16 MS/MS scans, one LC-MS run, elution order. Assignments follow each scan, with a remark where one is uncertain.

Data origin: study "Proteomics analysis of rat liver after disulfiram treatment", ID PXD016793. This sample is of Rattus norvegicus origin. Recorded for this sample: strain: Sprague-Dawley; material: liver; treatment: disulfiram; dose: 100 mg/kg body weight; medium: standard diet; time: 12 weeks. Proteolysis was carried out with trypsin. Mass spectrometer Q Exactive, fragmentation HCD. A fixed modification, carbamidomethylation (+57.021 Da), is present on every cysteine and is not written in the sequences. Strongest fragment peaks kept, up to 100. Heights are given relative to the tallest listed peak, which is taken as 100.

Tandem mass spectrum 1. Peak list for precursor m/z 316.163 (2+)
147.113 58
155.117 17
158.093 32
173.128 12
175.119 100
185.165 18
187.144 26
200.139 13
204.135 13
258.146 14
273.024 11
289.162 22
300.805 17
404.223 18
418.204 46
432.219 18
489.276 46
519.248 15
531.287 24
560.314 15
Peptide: no reliable match

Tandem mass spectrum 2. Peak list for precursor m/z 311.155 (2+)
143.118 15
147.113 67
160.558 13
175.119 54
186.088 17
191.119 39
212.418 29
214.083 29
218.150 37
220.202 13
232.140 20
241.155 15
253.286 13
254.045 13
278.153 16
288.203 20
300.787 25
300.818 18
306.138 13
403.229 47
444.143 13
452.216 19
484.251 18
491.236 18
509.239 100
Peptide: unknown

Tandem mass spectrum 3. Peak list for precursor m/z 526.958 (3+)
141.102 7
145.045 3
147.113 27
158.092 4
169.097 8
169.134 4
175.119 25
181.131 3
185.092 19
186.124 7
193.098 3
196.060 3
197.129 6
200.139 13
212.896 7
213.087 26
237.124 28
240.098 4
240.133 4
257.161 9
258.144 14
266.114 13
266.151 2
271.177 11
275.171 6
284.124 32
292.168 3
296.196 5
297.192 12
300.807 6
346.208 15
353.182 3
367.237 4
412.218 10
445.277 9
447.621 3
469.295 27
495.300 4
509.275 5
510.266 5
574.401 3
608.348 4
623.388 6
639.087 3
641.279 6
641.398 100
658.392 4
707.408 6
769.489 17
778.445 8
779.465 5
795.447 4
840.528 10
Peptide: unidentified
Some peaks fit a peptide that may have been co-isolated: DPAKPVVAQK, charge 2, m/z 526.81; its peaks: 147.113 (y1) | 213.087 (b2) | 275.171 (y2) | 284.124 (b3) | 346.208 (y3) | 412.218 (b4) | 445.277 (y4) | 509.275 (b5) | 641.398 (y6) | 707.408 (b7) | 769.489 (y7) | 778.445 (b8) | 840.528 (y8)

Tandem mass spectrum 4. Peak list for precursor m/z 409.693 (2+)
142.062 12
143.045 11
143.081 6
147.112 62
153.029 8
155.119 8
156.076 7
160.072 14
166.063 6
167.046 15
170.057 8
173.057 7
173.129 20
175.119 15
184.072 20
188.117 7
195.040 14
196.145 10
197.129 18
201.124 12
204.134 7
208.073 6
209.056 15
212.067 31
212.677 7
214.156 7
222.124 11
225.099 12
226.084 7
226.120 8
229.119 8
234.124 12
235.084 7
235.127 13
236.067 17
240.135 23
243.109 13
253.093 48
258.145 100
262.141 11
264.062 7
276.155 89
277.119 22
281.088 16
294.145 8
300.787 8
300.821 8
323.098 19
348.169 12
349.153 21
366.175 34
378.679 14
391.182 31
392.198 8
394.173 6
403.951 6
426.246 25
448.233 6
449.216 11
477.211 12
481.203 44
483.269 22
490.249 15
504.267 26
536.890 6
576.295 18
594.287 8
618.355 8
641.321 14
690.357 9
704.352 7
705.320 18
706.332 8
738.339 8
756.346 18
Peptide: no peptide assigned

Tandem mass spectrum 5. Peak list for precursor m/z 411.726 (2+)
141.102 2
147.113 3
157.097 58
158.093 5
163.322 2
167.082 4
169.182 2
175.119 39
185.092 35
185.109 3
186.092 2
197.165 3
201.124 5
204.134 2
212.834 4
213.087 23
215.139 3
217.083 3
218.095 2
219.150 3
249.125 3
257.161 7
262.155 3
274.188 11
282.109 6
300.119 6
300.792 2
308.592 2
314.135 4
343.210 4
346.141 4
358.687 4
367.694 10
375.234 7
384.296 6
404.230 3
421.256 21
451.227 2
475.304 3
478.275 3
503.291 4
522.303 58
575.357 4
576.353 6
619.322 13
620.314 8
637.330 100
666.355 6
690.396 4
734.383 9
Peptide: GVYQISR
Assignment confidence: 75%
Not ruled out: none
Interpreted peaks: 175.119 (y1) | 262.155 (y2) | 375.234 (y3) | 503.291 (y4) | 666.355 (y5) | 157.097 (b2) | 158.093 (y1-NH3)
Probably mixed in: SPDTFVR, charge 2, m/z 411.21; its peaks: 185.092 (b2) | 274.188 (y2) | 300.119 (b3) | 421.256 (y3) | 522.303 (y4) | 637.330 (y5) | 734.383 (y6)

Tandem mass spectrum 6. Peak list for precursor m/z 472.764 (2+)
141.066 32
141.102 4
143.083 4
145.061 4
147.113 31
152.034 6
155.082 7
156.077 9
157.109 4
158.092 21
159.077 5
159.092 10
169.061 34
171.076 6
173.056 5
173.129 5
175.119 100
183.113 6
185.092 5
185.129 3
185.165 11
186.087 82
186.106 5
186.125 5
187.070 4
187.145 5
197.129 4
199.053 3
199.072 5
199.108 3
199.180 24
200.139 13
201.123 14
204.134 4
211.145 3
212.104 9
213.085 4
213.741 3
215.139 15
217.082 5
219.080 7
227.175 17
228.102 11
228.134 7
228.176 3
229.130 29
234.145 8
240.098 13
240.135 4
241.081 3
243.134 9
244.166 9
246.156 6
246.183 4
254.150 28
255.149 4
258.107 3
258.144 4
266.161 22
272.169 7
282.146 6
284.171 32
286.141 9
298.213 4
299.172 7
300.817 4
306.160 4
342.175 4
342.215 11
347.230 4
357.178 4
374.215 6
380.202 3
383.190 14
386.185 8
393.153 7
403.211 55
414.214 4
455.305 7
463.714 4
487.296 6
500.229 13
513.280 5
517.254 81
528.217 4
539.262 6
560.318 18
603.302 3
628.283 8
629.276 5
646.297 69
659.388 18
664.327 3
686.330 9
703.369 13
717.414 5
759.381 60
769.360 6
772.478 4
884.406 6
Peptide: GDIVYIHK
Assignment confidence: 50%
Not ruled out: none
Interpreted peaks: 147.113 (y1) | 284.171 (y2) | 560.318 (y4) | 659.388 (y5) | 772.478 (y6) | 173.056 (b2) | 286.141 (b3) | 266.161 (y2-H2O) | 145.061 (a2) | 258.144 (a3)

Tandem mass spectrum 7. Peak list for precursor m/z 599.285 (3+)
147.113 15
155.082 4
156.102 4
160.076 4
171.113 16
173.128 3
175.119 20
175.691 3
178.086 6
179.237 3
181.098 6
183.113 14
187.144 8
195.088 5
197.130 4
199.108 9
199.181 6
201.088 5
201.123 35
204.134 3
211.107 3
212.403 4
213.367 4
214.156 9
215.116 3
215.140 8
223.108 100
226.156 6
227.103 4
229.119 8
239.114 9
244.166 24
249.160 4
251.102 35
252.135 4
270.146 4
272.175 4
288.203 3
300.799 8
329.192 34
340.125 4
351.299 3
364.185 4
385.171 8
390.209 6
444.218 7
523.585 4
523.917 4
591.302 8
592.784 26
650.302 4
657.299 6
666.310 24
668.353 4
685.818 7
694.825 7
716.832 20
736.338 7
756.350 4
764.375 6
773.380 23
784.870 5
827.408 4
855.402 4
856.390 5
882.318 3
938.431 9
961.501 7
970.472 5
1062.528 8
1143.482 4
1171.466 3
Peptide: SYLTPVRDEESESQR
Assignment confidence: 60%
Not ruled out: none
Interpreted peaks: 175.119 (y1) | 390.209 (y3) | 666.310 (y11(2+)) | 716.832 (y12(2+)) | 773.380 (y13(2+)) | 251.102 (b2) | 364.185 (b3) | 657.299 (y11-H2O(2+)) | 764.375 (y13-H2O(2+)) | 694.825 (b12-H2O(2+)) | 223.108 (a2)

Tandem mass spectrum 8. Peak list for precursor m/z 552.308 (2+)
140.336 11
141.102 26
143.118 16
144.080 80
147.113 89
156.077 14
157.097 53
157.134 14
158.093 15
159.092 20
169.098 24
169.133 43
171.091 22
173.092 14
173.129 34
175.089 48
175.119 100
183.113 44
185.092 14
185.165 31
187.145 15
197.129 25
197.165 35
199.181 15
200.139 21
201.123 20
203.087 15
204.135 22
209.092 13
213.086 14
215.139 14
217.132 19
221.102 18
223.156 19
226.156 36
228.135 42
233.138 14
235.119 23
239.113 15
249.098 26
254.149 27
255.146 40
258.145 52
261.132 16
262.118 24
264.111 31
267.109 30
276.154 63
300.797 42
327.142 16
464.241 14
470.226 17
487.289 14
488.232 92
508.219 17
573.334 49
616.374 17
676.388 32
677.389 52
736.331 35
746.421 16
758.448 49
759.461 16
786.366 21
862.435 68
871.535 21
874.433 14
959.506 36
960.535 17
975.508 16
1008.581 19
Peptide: KIFNIPDEK
Assignment confidence: 70%
Not ruled out: none
Interpreted peaks: 147.113 (y1) | 276.154 (y2) | 488.232 (y4) | 862.435 (y7) | 975.508 (y8) | 616.374 (b5) | 258.145 (y2-H2O) | 470.226 (y4-H2O)

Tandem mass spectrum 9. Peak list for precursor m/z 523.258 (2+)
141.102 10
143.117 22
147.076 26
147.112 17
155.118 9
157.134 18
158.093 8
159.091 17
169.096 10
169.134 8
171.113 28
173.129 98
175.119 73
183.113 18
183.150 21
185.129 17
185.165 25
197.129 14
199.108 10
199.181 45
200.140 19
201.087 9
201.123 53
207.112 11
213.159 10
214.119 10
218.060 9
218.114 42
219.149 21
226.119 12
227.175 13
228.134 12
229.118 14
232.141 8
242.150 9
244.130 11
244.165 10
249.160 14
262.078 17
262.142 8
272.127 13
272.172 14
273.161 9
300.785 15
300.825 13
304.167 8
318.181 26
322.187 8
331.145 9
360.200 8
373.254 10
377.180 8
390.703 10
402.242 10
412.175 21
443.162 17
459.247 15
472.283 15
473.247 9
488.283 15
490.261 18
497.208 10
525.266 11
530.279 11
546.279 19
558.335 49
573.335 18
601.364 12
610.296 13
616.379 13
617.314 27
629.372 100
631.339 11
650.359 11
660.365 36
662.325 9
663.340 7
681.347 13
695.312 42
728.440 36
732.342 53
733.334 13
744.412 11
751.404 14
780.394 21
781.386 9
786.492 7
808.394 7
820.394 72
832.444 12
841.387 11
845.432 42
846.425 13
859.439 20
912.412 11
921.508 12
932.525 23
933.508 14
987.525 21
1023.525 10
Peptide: WQNADLNGK
Assignment confidence: 30%
Not ruled out: none
Interpreted peaks: 147.112 (y1) | 318.181 (y3) | 546.279 (y5) | 617.314 (y6) | 859.439 (y8) | 159.091 (Imm-W)

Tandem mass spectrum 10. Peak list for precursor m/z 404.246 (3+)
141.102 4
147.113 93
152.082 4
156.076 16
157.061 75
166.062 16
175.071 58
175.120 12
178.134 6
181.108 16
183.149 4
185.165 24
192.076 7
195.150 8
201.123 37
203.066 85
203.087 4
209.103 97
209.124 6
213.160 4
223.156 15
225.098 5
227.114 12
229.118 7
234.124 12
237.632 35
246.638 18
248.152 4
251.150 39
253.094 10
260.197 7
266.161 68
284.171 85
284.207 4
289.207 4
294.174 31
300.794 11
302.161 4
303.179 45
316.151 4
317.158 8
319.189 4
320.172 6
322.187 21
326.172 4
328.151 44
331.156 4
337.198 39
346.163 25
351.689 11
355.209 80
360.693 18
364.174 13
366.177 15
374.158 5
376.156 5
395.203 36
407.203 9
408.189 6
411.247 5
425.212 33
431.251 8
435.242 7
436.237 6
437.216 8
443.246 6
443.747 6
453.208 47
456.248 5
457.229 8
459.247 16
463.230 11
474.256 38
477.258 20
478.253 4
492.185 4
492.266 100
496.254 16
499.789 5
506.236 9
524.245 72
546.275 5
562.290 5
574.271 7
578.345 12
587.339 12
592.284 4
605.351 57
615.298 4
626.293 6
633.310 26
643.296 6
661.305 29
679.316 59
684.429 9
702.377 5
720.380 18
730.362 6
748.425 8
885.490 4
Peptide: no peptide assigned

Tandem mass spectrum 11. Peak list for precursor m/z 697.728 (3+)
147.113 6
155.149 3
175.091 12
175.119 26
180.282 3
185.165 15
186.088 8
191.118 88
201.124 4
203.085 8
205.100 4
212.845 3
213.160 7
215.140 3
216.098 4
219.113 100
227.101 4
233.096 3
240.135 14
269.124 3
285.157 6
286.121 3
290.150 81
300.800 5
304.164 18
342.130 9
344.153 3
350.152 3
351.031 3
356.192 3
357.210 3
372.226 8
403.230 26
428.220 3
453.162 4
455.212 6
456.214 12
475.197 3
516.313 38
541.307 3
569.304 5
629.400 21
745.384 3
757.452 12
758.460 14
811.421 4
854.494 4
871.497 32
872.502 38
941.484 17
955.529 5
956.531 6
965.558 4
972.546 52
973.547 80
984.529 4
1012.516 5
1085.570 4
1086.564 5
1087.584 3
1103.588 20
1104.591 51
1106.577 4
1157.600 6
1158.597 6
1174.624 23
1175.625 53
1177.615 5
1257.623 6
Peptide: no reliable match
Some peaks fit a peptide that may have been co-isolated: AFAMTNQILVER, charge 2, m/z 696.87; its peaks: 175.119 (y1) | 219.113 (b2) | 290.150 (b3) | 304.164 (y2) | 403.230 (y3) | 516.313 (y4) | 629.400 (y5) | 757.452 (y6) | 871.497 (y7) | 972.546 (y8) | 1103.588 (y9) | 1174.624 (y10)

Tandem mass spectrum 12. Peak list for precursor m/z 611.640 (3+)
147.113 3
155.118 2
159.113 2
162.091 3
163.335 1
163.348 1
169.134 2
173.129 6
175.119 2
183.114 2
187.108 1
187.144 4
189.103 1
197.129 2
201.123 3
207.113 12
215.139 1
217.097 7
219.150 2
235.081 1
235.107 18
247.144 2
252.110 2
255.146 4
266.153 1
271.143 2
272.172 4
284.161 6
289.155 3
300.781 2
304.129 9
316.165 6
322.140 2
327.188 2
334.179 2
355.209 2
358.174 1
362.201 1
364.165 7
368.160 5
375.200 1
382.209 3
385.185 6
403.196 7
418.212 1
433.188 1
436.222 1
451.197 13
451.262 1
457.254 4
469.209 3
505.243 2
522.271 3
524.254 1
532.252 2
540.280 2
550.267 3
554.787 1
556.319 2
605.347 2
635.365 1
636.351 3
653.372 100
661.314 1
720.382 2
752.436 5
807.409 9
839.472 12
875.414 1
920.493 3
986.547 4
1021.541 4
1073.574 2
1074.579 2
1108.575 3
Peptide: no peptide assigned

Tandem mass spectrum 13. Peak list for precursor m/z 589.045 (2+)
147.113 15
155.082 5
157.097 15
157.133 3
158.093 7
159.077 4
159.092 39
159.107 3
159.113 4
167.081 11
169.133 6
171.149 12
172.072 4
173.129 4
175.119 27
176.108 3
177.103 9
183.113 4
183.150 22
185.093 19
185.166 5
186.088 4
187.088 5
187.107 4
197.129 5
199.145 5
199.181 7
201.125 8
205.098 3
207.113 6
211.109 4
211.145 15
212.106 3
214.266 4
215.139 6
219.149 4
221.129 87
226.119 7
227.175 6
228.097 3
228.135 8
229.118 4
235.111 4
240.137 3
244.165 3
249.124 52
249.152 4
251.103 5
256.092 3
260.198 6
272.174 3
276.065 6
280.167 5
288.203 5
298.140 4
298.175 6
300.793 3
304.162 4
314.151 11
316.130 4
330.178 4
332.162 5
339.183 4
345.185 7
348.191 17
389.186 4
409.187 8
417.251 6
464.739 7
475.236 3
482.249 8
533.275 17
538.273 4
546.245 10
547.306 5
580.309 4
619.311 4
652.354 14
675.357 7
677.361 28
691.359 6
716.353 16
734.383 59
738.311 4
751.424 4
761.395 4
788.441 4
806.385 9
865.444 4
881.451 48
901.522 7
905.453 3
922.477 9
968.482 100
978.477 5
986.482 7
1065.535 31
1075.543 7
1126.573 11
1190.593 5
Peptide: unidentified
Some peaks fit a peptide that may have been co-isolated: LPSFGPYLER, charge 2, m/z 589.82; its peaks: 175.119 (y1) | 211.145 (b2) | 298.175 (b3) | 304.162 (y2) | 580.309 (y4) | 677.361 (y5) | 734.383 (y6) | 881.451 (y7) | 968.482 (y8) | 1065.535 (y9)

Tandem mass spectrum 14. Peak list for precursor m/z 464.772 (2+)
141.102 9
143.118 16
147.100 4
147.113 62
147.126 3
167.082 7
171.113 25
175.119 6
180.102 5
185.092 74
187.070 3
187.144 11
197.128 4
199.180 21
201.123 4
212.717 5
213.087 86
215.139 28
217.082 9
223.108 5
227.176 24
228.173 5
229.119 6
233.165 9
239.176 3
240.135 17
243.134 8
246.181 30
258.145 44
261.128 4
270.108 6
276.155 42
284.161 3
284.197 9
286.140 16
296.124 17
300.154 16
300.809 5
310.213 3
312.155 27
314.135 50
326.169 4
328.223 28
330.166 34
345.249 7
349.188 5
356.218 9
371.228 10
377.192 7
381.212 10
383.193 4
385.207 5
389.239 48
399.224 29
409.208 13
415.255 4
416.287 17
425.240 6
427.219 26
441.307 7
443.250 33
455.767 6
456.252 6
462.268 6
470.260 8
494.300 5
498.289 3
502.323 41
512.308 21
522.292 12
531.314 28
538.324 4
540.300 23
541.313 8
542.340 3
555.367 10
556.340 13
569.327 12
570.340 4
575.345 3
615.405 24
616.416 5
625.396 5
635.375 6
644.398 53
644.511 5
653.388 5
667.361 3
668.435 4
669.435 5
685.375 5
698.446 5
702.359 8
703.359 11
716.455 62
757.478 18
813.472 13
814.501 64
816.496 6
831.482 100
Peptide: PSEILEIK
Assignment confidence: 85%
Not ruled out: none
Bond coverage: 6 of 7
Interpreted peaks: 147.113 (y1) | 389.239 (y3) | 502.323 (y4) | 615.405 (y5) | 831.482 (y7) | 185.092 (b2) | 314.135 (b3) | 427.219 (b4) | 540.300 (b5) | 371.228 (y3-H2O) | 813.472 (y7-H2O) | 167.082 (b2-H2O) | 296.124 (b3-H2O) | 409.208 (b4-H2O) | 522.292 (b5-H2O) | 286.140 (a3) | 399.224 (a4) | 455.767 (precursor-H2O(2+)) | 312.155 (internal SEI-H2O) | 330.166 (internal SEI) | 356.218 (internal EIL) | 443.250 (internal SEIL)
Probably mixed in: LGILDAVVK, charge 2, m/z 464.30; its peaks: 171.113 (b2) | 246.181 (y2) | 284.197 (b3) | 345.249 (y3) | 416.287 (y4) | 512.308 (b5) | 531.314 (y5) | 644.398 (y6) | 757.478 (y7) | 814.501 (y8)

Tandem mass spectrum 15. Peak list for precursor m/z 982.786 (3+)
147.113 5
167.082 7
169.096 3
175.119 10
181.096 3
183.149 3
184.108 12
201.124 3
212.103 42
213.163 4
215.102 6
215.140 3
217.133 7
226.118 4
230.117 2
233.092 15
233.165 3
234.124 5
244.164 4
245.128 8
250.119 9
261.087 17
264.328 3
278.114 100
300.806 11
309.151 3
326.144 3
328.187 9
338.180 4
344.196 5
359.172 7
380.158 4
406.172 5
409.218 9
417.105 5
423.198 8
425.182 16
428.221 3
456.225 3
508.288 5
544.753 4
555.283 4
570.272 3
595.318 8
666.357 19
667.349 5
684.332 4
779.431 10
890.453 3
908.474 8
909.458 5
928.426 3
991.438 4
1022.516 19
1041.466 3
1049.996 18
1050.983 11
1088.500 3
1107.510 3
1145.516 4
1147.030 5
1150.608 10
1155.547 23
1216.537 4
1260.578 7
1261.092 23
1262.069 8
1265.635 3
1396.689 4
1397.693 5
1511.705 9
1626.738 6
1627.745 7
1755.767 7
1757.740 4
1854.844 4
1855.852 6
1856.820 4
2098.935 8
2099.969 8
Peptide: no confident match

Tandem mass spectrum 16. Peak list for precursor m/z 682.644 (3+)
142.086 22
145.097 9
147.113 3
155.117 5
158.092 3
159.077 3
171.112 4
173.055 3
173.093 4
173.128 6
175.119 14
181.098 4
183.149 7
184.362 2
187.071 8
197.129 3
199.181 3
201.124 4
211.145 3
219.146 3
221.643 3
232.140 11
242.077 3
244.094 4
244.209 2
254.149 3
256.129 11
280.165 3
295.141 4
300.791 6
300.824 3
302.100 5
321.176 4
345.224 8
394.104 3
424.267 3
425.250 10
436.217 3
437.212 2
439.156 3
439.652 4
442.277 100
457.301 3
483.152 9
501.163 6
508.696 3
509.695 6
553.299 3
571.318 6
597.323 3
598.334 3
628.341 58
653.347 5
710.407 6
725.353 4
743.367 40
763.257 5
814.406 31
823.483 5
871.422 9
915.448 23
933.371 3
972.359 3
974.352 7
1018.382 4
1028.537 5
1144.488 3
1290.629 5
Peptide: WMLGAEDLTPEDDMPIGR
Assignment confidence: 25%
Not ruled out: none
Interpreted peaks: 175.119 (y1) | 232.140 (y2) | 345.224 (y3) | 442.277 (y4) | 221.643 (y4(2+)) | 158.092 (y1-NH3) | 424.267 (y4-H2O) | 425.250 (y4-NH3)